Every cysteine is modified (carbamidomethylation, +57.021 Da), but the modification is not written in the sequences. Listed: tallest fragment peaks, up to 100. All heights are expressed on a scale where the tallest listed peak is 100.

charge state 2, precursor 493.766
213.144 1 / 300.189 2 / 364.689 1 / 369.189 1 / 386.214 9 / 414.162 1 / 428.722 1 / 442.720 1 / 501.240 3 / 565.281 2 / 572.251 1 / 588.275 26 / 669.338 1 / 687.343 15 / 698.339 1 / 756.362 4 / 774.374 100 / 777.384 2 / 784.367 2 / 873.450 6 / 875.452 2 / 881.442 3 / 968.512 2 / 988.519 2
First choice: AILTSDNPR
Estimated confidence: good, 90%
Alternatives: n/a
PTMs: none
Chemical formula: C41H71N13O15
Monoisotopic mass: 985.5193 Da
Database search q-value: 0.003
Stretches of unproven order: A1-T4, N7-R9
Annotation: {"y5+": 588.275, "y3+": 386.214, "y4+": 501.240, "b7-NH3+": 698.339, "internal SDNP": 414.162, "y3-NH3+": 369.189}

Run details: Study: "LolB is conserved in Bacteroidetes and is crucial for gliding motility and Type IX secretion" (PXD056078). Species: Flavobacterium johnsoniae. Digestion enzyme: trypsin. The data come from timsTOF Pro.